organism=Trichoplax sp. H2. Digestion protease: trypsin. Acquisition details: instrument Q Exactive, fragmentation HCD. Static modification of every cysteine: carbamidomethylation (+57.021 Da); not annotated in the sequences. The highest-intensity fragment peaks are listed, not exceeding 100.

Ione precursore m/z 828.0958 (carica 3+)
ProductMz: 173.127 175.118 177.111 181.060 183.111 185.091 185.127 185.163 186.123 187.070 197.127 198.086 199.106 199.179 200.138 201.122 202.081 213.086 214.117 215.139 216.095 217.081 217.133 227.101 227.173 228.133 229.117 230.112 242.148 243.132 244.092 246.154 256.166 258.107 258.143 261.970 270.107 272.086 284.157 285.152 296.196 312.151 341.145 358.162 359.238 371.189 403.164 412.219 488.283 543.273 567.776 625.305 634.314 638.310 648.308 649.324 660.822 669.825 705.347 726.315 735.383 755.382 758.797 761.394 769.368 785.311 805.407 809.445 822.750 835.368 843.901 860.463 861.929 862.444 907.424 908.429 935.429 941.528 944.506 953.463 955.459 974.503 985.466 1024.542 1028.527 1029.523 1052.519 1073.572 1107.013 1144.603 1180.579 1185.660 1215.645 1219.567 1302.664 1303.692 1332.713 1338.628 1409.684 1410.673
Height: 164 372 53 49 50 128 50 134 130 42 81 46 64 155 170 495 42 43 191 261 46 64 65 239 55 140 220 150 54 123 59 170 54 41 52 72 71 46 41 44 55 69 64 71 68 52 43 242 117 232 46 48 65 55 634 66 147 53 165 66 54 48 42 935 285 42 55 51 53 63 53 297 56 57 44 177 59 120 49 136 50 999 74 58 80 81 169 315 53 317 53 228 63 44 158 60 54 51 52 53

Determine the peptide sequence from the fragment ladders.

Precursor record: m/z 828.0958 | charge 3+ | neutral mass 2481.266 Da.

y series, reading in from the C-terminus, initial value water plus a proton (19.018):
y1 175.118: +156.100 = R
y2 246.154: +71.036 = A
y3 359.238: +113.084 = L/I
y4 488.283: +129.045 = E
y5 648.308: +160.025 = C(+57.02)
y6 761.394: +113.086 = L/I
y7 860.463: +99.069 = V
y8 974.503: +114.040 = N
y9 1073.572: +99.069 = V
y10 1144.603: +71.031 = A
y11 1215.645: +71.042 = A
y12 1302.664: +87.019 = S
Intact peptide (MH+) less the final y ion: 1179.61 = a gap, not read here

b series | from N-terminus | start H+ (1.007):
b2 200.138: +199.131 = perhaps A + K (order unknown)
b(n) 543.273: +343.135 = a gap, not read here
b(n) 769.368: +226.095 = perhaps E + P (order unknown)
b(n) 953.463: +184.095 = perhaps P + S (order unknown)
b(n) 1052.519: +99.056 = V
b(n) 1180.579: +128.060 = Q
b(n) 1409.684: +229.105 = perhaps Q + T (order unknown)

Together the steps give {199.131}{343.135}{226.095}{184.095}VQSAAVNVLCELAR, with each open stretch written as its mass. I and L are not distinguished.

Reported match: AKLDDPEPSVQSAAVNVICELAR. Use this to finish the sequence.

Gap 199.131 -> AK (199.132)
Gap 343.135 -> LDD (343.138)
Gap 226.095 -> PE (226.095)
Gap 184.095 -> PS (184.085)
The whole peptide comes to 2481.253 Da, against 2481.266 measured.

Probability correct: 99%
Explained peaks:
y1	175.118
b2-17	183.111
internal PS	185.091
internal LA	185.127
internal VN-28	186.123
internal QS-18	198.086
internal PE-28	199.106
b2	200.138
internal LD-28	201.122
internal DP	213.086
internal VN	214.117
internal EL-28	215.139
internal QS	216.095
internal PE	227.101
internal VQ	228.133
internal LD	229.117
internal SAA	230.112
internal AAV	242.148
internal EL	243.132
y2	246.154
internal PSV	284.157
internal AVN	285.152
b3-17	296.196
b6-17(2+)	312.151
y3	359.238
internal ICE	403.164
internal PSVQ	412.219
y4	488.283
b5	543.273
b12-18(2+)	625.305
b12(2+)	634.314
internal PEPSVQ	638.310
y5	648.308
b13-18(2+)	660.822
b13(2+)	669.825
b14(2+)	705.347
y6	761.394
b7	769.368
y7	860.463
b9	953.463
y8	974.503
b10	1052.519
y9	1073.572
y10	1144.603
b11	1180.579
y11	1215.645
y12	1302.664
b14	1409.684